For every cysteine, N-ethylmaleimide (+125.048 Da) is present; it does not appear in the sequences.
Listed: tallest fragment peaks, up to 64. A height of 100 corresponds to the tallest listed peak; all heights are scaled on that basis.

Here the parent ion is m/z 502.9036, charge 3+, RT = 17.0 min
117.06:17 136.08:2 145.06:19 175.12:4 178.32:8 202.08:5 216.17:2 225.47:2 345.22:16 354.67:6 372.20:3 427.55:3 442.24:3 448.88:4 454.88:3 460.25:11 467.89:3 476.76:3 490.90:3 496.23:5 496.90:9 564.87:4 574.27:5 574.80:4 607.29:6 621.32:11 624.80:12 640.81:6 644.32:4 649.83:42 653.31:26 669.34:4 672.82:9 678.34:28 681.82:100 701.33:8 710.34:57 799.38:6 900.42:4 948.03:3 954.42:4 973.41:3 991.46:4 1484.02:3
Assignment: SGGGTRPGETM[Oxidation]N[Deamidated]GLR - secure
Molecular formula: C58H99N21O24S; Theoretical neutral mass: 1505.6893 Da; Backbone bonds with an ion: 11 of 14; Source protein: Eukaryotic translation initiation factor 3 subunit G (TIF35, A0A061ADG0); Taxon: Rhodotorula toruloides; Precursor neutral mass: 1505.689 Da; Residues the ladder does not order: P7-E9, G13-L14
Peak annotations: 117.06 is a2, 145.06 is b2, 175.12 is y1, 202.08 is b3, 345.22 is y3, 354.67 is y6++, 372.20 is internal GGTR, 454.88 is y13+++, 460.25 is y4, 496.23 is y9++, 496.90 is parent-H2O+++, 574.27 is y10++, 607.29 is y5, 621.32 is y12-CH4SO++, 624.80 is y11++, 649.83 is y13-CH4SO++, 653.31 is y12++, 672.82 is y13-H2O++, 678.34 is y14-CH4SO++, 681.82 is y13++, 701.33 is y14-H2O++, 710.34 is y14++, 799.38 is b9, 900.42 is b10, 991.46 is y9

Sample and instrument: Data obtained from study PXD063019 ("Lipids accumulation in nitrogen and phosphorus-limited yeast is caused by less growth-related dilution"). The study's record names Yarrowia lipolytica and Rhodotorula toruloides. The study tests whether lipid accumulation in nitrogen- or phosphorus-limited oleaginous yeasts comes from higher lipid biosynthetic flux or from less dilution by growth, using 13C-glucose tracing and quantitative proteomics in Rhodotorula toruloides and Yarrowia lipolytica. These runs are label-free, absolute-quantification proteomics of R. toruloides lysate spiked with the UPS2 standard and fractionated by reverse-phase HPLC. Recorded for this sample: strain: IFO0880; material: cells; method: label-free data-dependent acquisition, Orbitrap Fusion Lumos. The digest was prepared with trypsin. Peptide fragmentation: HCD.